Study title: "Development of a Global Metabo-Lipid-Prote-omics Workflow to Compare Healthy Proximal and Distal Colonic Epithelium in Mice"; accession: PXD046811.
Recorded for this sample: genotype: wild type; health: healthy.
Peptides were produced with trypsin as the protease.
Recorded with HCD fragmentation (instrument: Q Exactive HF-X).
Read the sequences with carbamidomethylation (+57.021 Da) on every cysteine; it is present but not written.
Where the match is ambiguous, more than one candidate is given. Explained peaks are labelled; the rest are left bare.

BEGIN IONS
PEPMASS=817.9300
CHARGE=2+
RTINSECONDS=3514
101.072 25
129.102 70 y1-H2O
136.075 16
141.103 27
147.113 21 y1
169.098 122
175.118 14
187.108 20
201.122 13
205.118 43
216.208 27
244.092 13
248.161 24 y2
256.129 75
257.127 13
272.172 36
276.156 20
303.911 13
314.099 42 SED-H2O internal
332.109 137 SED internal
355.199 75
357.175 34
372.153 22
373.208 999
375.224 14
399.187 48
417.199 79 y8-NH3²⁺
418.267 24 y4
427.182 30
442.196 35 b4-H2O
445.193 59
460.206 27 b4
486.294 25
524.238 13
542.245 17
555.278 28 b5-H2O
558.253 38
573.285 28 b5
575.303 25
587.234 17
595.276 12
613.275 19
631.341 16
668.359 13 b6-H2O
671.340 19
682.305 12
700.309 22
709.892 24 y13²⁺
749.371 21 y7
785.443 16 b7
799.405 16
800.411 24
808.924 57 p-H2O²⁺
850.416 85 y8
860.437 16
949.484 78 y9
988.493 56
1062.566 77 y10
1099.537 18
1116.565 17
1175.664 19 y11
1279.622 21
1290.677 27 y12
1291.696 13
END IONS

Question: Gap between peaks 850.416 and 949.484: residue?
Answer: Here the gap is 99.068, a match for valine (V) with its residue mass of 99.068.

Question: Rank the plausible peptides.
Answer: ESKDILVTSEDGITK
Assignment confidence: 99%
Likely also present: IDQYQGADAVGLEEK, charge 2, m/z 818.40; its peaks: y2 276.156, b3 357.175, y5 575.303, y8 860.437, y10 988.493, y12 1279.622